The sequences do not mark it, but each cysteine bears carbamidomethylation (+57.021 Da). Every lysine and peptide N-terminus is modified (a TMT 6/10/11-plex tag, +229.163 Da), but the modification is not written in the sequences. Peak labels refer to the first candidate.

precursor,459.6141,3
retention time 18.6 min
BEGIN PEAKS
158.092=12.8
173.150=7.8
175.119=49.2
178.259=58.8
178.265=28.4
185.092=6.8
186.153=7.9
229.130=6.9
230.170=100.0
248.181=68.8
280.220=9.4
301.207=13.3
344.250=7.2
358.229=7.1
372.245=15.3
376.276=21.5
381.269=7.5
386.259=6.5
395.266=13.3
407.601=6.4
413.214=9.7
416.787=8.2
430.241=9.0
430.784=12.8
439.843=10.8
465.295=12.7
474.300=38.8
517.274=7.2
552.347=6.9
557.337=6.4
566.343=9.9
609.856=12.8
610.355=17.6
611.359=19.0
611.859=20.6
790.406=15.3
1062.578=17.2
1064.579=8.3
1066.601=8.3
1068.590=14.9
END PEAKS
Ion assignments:
y1: 175.119
y4: 430.241
y5: 517.274
y8: 790.406
b3^2: 395.266
b4^2: 430.784
b5^2: 474.300
b7^2: 566.343
y1-NH3: 158.092
y2-NH3: 229.130
y4-NH3: 413.214
b3-H2O^2: 386.259
b5-H2O^2: 465.295
b7-H2O^2: 557.337
cleaved tag: 230.170
Suggested sequence: KTTASPSAR (very strong)
Mods: only the fixed ones
Molecular formula: C53[13C]8H107N15[15N]2O18
Theoretical neutral mass: 1375.8189 Da
Cleavages seen: 6 of 8
Measured neutral mass: 1375.820 Da

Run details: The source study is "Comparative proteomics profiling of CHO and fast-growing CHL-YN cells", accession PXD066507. Source organism: Cricetulus griseus. Sample details: tmt channels: CHO-K1-IgG cells, CHL-YN-IgG cells, lung tissue (triplicates); fraction: 12. Enzymatic digestion was performed using trypsin. Acquired on Orbitrap Fusion Lumos with HCD.